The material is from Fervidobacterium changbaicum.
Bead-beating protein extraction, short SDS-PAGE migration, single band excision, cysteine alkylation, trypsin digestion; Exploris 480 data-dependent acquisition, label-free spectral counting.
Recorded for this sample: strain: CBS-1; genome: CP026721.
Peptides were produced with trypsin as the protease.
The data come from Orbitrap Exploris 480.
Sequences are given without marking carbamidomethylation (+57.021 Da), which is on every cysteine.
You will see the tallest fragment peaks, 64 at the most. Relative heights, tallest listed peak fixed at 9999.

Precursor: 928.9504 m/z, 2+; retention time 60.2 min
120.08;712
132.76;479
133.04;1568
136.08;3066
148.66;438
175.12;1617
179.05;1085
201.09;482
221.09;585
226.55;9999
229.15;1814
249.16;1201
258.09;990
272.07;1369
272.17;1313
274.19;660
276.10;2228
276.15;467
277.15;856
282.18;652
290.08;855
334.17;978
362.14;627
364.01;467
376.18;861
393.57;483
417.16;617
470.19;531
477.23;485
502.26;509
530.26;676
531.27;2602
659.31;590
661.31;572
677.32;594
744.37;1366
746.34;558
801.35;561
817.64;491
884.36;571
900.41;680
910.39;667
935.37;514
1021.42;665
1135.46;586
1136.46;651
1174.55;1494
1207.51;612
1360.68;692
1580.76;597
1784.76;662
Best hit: YLGYSVNTTNPEEIEK 0.90
Mods: none; Error: +1.2 ppm; Bond coverage: 5 of 15; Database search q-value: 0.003; Protein: Spermidine/putrescine ABC transporter substrate-binding protein (CBS1_06005, A0AAE5XCF3); Observed mass: 1855.886 Da; Stretches of unproven order: Y1-L2, Y4-V6, N7-N10, P11-I14, E15-K16
Peak assignments:
120.08;712 none
132.76;479 none
133.04;1568 none
136.08;3066 immonium Y
148.66;438 none
175.12;1617 none
179.05;1085 none
201.09;482 none
221.09;585 none
226.55;9999 none
229.15;1814 none
249.16;1201 a_2
258.09;990 none
272.07;1369 none
272.17;1313 none
274.19;660 none
276.10;2228 none
276.15;467 y_2
277.15;856 b_2
282.18;652 none
290.08;855 none
334.17;978 b_3
362.14;627 none
364.01;467 none
376.18;861 none
393.57;483 none
417.16;617 none
470.19;531 none
477.23;485 none
502.26;509 none
530.26;676 none
531.27;2602 none
659.31;590 none
661.31;572 none
677.32;594 none
744.37;1366 y_6
746.34;558 none
801.35;561 none
817.64;491 none
884.36;571 none
900.41;680 none
910.39;667 none
935.37;514 none
1021.42;665 none
1135.46;586 none
1136.46;651 none
1174.55;1494 y_10
1207.51;612 none
1360.68;692 none
1580.76;597 y_14
1784.76;662 none